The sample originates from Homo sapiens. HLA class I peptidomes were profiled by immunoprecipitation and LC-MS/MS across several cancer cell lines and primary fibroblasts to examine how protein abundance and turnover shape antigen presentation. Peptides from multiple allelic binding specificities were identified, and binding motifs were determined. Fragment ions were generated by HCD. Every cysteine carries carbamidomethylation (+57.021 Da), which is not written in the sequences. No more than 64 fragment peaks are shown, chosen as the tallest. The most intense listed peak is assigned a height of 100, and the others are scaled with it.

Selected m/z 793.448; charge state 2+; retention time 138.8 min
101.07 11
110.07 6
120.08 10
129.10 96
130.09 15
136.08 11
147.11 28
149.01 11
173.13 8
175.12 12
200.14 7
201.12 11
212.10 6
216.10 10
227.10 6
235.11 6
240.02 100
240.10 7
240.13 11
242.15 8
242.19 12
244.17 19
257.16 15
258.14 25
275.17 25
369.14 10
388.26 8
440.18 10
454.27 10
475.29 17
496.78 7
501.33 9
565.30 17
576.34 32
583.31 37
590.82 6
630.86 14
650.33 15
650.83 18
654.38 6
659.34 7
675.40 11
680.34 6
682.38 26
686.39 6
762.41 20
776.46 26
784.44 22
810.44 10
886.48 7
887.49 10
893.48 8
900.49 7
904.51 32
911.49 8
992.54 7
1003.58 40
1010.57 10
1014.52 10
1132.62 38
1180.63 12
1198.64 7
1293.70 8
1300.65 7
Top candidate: [-17.0265]-QTLKEVQTVTSIQK 99%
PTMs: cyclisation to pyroglutamate on the N-terminus
Share of listed intensity explained: 64%
Bond coverage: 11 of 13
From protein: Ribosome quality control complex subunit NEMF (NEMF, O60524)
Organism: Homo sapiens
Precursor neutral mass: 1584.881 Da
What each peak is:
101.07 11 Imm-Q
110.07 6 ?
120.08 10 ?
129.10 96 y(1)-H2O
130.09 15 y(1)-NH3
136.08 11 ?
147.11 28 y(1)
149.01 11 ?
173.13 8 internal TV-CO
175.12 12 ?
200.14 7 ?
201.12 11 internal TV
212.10 6 ?
216.10 10 ?
227.10 6 ?
235.11 6 ?
240.02 100 ?
240.10 7 ?
240.13 11 ?
242.15 8 internal IQ
242.19 12 internal LK
244.17 19 ?
257.16 15 y(2)-H2O
258.14 25 y(2)-NH3
275.17 25 y(2)
369.14 10 ?
388.26 8 y(3)
440.18 10 ?
454.27 10 b(4)
475.29 17 y(4)
496.78 7 b(9)-H2O++
501.33 9 ?
565.30 17 b(5)-H2O
576.34 32 y(5)
583.31 37 b(5)
590.82 6 b(11)-H2O++
630.86 14 y(11)++
650.33 15 ?
650.83 18 ?
654.38 6 a(6)
659.34 7 ?
675.40 11 y(6)
680.34 6 ?
682.38 26 b(6)
686.39 6 ?
762.41 20 ?
776.46 26 y(7)
784.44 22 parent-H2O++
810.44 10 b(7)
886.48 7 ?
887.49 10 y(8)-NH3
893.48 8 ?
900.49 7 ?
904.51 32 y(8)
911.49 8 b(8)
992.54 7 b(9)-H2O
1003.58 40 y(9)
1010.57 10 ?
1014.52 10 ?
1132.62 38 y(10)
1180.63 12 b(11)-H2O
1198.64 7 b(11)
1293.70 8 b(12)-H2O
1300.65 7 ?